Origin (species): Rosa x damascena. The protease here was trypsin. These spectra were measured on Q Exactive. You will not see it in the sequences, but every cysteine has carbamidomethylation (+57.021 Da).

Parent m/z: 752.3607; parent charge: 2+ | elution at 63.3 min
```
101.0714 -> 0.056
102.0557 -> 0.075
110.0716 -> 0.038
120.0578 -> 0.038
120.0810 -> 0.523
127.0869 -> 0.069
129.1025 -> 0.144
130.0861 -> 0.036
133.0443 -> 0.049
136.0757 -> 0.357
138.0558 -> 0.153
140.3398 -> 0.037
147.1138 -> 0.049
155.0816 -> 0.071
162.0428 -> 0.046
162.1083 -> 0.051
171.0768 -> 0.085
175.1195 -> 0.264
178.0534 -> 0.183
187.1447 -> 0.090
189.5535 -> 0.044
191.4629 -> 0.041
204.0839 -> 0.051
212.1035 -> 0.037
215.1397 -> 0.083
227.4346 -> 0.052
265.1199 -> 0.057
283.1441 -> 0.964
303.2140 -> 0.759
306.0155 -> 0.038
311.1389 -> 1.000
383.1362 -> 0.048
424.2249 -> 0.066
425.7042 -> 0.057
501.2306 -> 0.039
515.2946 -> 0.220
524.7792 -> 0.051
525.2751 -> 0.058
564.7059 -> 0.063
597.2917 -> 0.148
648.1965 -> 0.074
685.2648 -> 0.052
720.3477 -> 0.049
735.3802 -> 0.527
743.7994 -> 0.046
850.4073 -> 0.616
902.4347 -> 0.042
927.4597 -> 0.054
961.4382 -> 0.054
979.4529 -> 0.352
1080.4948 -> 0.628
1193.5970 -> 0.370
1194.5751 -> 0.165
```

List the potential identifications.
1. FYITEN(deam)GYPDKR 0.99

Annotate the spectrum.
imm E	102.06
imm F	120.08
imm Y	136.08
y1	175.12
int IT-CO	187.14
int IT	215.14
a2	283.14
y2	303.21
b2	311.14
b3	424.22
y7 2+	425.70
y4	515.29
b4	525.28
y10 2+	597.29
y6	735.38
y7	850.41
y8-H2O	961.44
y8	979.45
y9	1080.49
y10	1193.60

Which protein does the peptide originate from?
Putative beta-glucosidase (RchiOBHm_Chr2g0174751, A0A2P6S6A5, Rosa chinensis), residues 469 to 480.

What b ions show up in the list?
b2, b3 and b4.

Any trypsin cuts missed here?
The count is 1, after K11.

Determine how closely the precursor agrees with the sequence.
The calculated m/z comes out at 752.3594, for an error of +1.8 ppm.